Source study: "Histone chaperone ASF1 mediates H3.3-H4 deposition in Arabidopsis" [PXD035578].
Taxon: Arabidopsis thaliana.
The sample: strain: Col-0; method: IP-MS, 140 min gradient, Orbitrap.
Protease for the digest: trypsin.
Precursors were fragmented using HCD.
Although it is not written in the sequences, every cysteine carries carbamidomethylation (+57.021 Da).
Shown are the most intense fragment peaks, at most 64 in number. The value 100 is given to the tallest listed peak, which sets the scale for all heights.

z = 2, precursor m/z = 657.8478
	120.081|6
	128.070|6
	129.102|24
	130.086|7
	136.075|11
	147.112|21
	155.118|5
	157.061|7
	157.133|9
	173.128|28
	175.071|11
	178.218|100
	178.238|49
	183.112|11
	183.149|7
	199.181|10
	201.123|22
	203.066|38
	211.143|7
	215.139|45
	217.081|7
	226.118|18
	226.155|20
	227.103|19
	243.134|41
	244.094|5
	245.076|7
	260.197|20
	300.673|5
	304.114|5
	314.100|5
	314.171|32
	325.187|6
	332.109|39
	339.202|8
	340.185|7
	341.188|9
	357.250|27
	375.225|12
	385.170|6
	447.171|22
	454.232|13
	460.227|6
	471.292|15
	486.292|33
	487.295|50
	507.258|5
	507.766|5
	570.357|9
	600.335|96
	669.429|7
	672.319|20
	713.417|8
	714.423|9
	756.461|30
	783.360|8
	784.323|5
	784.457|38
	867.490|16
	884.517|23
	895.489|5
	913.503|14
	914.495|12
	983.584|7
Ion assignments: 332.109 b3, 203.066 b2, 756.461 y7, 357.250 y3, 129.102 y1-18, 884.517 y8, 147.112 y1, 260.197 y2, 867.490 y8-17, 471.292 y4, 175.071 a2, 570.357 y5, 983.584 y9, 669.429 y6, 130.086 y1-17, 325.187 NPI internal, 304.114 a3, 314.100 b3-18
Top candidate: SDEVQSVVNPIK (confidence 99%)
Modified residues: none; Calculated mass: 1313.6827 Da; Precursor mass error: -1.3 ppm; Intensity explained: 26%; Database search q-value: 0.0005; Precursor neutral mass: 1313.681 Da; Order not fixed by the main ion series: S1-D2